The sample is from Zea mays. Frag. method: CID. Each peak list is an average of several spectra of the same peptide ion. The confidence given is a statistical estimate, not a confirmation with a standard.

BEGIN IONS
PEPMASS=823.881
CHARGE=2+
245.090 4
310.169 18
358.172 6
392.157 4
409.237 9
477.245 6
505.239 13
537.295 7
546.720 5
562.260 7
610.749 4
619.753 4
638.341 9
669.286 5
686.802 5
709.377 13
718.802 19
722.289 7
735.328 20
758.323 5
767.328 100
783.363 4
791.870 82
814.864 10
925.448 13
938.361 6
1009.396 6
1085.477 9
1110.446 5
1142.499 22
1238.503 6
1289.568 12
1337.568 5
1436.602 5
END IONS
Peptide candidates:
  LPM(ox)FGC(cam)TDATQVYK (0.99)
Molecular formula: C72H111N17O23S2
Matched intensity: 95%
Backbone bonds with an ion: 11 of 13
Residues the ladder does not order: T7-D8, Y13-K14
Ion assignments:
245.090: int. PM(ox)
310.169: y2+
358.172: b3+
392.157: int. PM(ox)F
409.237: y3+
477.245: a4+
505.239: b4+
537.295: y4+
562.260: b5+
638.341: y5+
686.802: y12-CH4SO++
709.377: y6+
718.802: y12++
722.289: b6+
735.328: y13-CH4SO++
758.323: y13-H2O++
767.328: y13++
791.870: prec-CH4SO++
814.864: prec-H2O++
925.448: y8+
938.361: b8+
1009.396: b9+
1085.477: y9+
1110.446: b10+
1142.499: y10+
1238.503: b11+
1289.568: y11+
1337.568: b12+
1436.602: y12+